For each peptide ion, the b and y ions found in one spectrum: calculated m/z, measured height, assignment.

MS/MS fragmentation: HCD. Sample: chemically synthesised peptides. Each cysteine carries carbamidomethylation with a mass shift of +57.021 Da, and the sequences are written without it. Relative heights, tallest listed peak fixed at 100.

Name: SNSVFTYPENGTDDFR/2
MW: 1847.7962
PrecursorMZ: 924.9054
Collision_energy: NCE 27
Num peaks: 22
175.119 1 y1
202.082 6 b2
289.114 10 b3
322.187 12 y2
388.183 5 b4
437.214 3 y3
525.728 3 y9²⁺
535.251 2 b5
607.260 3 y10²⁺
636.299 2 b6
653.289 1 y5
710.310 3 y6
731.318 2 y12²⁺
799.362 3 b7
824.353 4 y7
953.396 3 y8
1050.449 100 y9
1213.512 26 y10
1314.560 28 y11
1461.628 31 y12
1560.697 2 y13
1647.729 1 y14

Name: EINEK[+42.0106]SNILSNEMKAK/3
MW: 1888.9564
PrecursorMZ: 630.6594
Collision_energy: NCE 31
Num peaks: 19
147.113 14 y1
218.150 4 y2
243.134 7 b2
346.245 4 y3
372.182 4 b6²⁺
404.205 3 y7²⁺
477.285 4 y4
574.311 100 y10²⁺
606.328 3 y5
617.827 11 y11²⁺
656.325 3 b5
702.879 30 y12²⁺
720.371 13 y6
767.401 13 y13²⁺
807.403 65 y7
824.422 36 y14²⁺
920.487 41 y8
970.484 3 b8
1033.571 8 y9

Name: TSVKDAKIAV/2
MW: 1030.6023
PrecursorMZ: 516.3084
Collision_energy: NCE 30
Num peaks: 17
118.086 34 y1
189.087 47 b2
189.123 92 y2
302.207 13 y3
365.708 18 b7²⁺
372.734 24 y7²⁺
416.250 12 b4
422.250 68 b8²⁺
457.769 100 b9²⁺
465.785 30 y9²⁺
501.340 13 y5
531.277 26 b5
602.314 31 b6
616.366 35 y6
730.409 61 b7
744.461 45 y7
843.493 73 b8

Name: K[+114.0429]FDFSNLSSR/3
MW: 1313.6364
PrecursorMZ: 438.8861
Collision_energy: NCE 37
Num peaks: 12
175.119 48 y1
231.637 2 y4²⁺
262.151 30 y2
349.183 100 y3
390.214 9 b2
462.267 34 y4
505.241 29 b3
576.310 22 y5
652.309 11 b4
663.342 10 y6
739.341 5 b5
853.384 5 b6

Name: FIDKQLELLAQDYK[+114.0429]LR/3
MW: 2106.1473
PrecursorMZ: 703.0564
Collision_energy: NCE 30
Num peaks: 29
175.119 15 y1
261.160 12 b2
288.203 15 y2
347.206 5 y4²⁺
373.216 2 b6²⁺
376.187 4 b3
437.737 20 b7²⁺
468.749 9 y6²⁺
494.279 29 b8²⁺
504.267 17 y7²⁺
530.341 19 y3
550.821 7 b9²⁺
560.809 7 y8²⁺
586.340 5 b10²⁺
617.351 4 y9²⁺
632.340 9 b5
693.404 50 y4
745.424 14 b6
808.431 91 y5
866.491 5 y13²⁺
874.467 59 b7
924.005 10 y14²⁺
936.490 94 y6
987.551 85 b8
1007.527 100 y7
1100.635 14 b9
1120.611 19 y8
1171.672 9 b10
1233.695 3 y9